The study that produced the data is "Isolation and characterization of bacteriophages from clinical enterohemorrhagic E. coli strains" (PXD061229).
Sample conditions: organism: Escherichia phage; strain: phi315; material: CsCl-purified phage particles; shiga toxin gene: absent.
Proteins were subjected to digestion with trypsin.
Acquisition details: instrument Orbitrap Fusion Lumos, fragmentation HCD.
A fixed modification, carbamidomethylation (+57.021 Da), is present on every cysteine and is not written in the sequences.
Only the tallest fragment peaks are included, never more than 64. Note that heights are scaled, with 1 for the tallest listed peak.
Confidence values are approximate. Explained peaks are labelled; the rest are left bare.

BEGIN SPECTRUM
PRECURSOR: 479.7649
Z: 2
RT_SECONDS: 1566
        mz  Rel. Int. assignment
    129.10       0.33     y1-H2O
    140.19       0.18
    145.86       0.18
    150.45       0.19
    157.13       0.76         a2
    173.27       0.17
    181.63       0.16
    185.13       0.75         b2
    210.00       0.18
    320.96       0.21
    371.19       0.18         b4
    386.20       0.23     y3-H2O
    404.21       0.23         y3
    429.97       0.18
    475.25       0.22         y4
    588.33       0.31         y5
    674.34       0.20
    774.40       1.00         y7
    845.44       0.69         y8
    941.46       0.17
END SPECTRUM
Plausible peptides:
  LAADLAEQK (fairly confident)
Modifications: none
Formula: C41H71N11O15
Calculated mass: 957.5131 Da
Mass error: +2.2 ppm
Stretches of unproven order: A3-D4, E7-K9